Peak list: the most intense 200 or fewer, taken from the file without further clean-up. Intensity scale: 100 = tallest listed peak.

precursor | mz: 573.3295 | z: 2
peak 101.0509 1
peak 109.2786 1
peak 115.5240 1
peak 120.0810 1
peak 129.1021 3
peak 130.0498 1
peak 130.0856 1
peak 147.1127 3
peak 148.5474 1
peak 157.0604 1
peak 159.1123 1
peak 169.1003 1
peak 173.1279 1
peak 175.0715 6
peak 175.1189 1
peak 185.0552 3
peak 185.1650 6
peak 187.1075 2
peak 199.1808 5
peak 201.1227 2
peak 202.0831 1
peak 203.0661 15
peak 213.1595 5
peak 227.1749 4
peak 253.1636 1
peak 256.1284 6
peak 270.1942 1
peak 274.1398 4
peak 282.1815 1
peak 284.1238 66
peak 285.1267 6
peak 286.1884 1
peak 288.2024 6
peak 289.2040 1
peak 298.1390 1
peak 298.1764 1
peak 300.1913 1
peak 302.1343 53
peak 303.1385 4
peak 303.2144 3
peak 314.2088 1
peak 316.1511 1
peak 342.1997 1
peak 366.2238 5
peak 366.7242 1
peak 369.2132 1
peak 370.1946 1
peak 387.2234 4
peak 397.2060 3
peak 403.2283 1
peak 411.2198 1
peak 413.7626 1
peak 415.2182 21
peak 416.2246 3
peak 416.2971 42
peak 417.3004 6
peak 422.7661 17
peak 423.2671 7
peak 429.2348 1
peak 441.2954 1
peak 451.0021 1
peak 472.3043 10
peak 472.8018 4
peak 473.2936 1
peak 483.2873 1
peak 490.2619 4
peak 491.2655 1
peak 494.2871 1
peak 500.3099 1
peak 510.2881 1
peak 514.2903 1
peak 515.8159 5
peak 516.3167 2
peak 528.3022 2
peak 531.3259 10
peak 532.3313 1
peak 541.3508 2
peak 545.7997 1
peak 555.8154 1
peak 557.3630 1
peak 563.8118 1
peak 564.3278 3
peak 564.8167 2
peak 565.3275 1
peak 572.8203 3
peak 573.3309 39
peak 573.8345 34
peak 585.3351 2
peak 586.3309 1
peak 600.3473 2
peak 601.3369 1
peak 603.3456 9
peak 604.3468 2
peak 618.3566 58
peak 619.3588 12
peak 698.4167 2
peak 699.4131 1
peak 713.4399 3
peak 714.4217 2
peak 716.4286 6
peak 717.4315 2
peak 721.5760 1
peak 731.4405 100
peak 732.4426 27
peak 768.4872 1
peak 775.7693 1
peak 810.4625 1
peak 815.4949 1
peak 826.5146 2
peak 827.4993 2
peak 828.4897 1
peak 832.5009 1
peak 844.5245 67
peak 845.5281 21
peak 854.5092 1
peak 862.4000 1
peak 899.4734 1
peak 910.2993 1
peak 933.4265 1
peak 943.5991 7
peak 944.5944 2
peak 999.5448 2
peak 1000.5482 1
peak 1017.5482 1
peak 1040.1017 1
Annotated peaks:
731.4405 → y6
844.5245 → y7
284.1238 → b3-18
618.3566 → y5
302.1343 → b3
416.2971 → y3
573.3309 → parent^2+
573.8345 → parent^2+ M+1
732.4426 → y6 M+1
845.5281 → y7 M+1
415.2182 → b4
422.7661 → y7^2+
203.0661 → b2
619.3588 → y5 M+1
531.3259 → y4
472.3043 → y8^2+
423.2671 → y7^2+ M+1
943.5991 → y8
185.1650 → internal-VI-28
417.3004 → y3 M+1
175.0715 → a2
285.1267 → b3-18 M+1
366.2238 → y6^2+
213.1595 → internal-VI
515.8159 → y9^2+
199.1808 → internal-IL-28
303.1385 → b3 M+1
387.2234 → a4
227.1749 → internal-IL
274.1398 → a3
472.8018 → y8^2+ M+1
129.1021 → y1-18
416.2246 → b4 M+1
303.2144 → y2
185.0552 → b2-18
147.1127 → y1
397.2060 → b4-18
564.3278 → parent-18^2+
944.5944 → y8 M+1
999.5448 → b9
528.3022 → b5
826.5146 → y7-18
827.4993 → y7-17
564.8167 → parent-17^2+
201.1227 → internal-LS
187.1075 → internal-SV
600.3473 → y5-18
516.3167 → y9^2+ M+1
366.7242 → y6^2+ M+1
316.1511 → internal-LSD
429.2348 → internal-ILSD
413.7626 → y7-18^2+
159.1123 → internal-SV-28
173.1279 → internal-LS-28
270.1942 → internal-IR
300.1913 → internal-SVI
298.1390 → internal-LSD-18
500.3099 → a5
510.2881 → b5-18
532.3313 → y4 M+1
130.0856 → y1-17
314.2088 → internal-ILS
1000.5482 → b9 M+1
282.1815 → internal-SVI-18
286.1884 → y2-17
Assignment: DSVILSDIRK
Reliability: 0.99
Competing matches: none
Elemental formula: C49H88N14O17
Calculated monoisotopic mass: 1144.6452 Da
Intensity explained: 90%
Bonds covered: 9 of 9

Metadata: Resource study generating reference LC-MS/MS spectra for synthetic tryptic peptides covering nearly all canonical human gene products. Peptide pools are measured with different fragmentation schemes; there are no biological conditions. Recorded for this sample: run type: standard. Dissociation method: HCD. The sample consists of synthetic peptides.